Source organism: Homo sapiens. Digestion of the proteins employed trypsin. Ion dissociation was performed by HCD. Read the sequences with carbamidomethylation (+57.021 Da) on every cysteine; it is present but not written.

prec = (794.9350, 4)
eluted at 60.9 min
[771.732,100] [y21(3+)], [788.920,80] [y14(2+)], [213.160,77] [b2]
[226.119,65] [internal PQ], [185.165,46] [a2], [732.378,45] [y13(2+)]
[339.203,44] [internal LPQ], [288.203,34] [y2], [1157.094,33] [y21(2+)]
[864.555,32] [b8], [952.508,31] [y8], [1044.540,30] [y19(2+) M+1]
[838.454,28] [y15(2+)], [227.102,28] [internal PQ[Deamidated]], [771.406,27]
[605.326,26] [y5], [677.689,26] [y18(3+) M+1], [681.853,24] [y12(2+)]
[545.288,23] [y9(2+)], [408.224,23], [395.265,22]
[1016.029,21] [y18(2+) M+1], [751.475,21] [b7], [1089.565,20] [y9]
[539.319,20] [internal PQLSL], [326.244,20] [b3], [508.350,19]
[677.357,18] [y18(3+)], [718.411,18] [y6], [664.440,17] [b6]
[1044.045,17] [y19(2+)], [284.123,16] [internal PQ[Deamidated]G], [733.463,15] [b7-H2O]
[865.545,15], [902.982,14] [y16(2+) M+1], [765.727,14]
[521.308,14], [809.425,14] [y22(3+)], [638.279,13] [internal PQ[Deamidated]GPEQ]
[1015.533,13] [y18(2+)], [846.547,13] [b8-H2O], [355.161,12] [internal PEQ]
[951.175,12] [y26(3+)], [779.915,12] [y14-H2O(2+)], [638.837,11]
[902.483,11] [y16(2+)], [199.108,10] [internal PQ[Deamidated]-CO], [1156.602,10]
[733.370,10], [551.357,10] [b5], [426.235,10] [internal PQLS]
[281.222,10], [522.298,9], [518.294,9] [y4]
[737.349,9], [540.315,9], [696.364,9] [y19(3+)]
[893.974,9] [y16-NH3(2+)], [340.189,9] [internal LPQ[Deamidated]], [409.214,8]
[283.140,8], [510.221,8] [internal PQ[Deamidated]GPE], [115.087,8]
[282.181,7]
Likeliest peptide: VLLPQLSLPQ[Deamidated]GPEQVLTSSVHSFLSTELR - 65% or VLLPQLSLPQGPEQVLTSSVHSFLSTELR with an M+1 precursor - 20% or VLLPQLSLPQGPEQ[Deamidated]VLTSSVHSFLSTELR - 15%
Protein's organism: Homo sapiens; Observed mass: 3175.711 Da